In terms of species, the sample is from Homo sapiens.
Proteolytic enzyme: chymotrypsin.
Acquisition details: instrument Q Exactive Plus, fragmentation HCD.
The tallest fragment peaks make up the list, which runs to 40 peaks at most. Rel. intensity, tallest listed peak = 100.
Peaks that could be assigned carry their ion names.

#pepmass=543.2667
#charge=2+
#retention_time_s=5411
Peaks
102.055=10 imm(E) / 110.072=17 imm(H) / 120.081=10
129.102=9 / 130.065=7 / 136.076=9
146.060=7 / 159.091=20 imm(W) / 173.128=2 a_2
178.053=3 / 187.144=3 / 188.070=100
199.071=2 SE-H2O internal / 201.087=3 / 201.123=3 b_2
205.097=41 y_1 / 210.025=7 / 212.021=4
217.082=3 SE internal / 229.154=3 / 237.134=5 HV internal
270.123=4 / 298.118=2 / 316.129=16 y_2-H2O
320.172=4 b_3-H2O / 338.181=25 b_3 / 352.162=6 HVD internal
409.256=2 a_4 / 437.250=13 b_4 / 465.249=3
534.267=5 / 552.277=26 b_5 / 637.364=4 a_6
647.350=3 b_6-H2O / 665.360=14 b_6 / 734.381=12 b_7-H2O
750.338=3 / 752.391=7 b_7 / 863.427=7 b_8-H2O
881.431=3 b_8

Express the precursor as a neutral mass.
The m/z less the proton mass (1.00728), all multiplied by 2, is 1084.519 Da.

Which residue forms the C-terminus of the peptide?
Tryptophan (W)

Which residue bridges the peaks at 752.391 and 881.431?
The step is 129.040; glutamate (E) has residue mass 129.043 and matches it.

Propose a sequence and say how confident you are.
SLHVDISEW
Assignment confidence: 99%

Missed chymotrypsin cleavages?
Missed sites: 1, after L2.

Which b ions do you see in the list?
b2, b3, b4, b5, b6, b7 and b8.

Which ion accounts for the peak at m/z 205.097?
It is y_1 at m/z 205.097: the last residue (W), charge 1+.

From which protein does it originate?
Dihydropyrimidinase-related protein 2 (DPYSL2, Q16555), residues 136 to 144.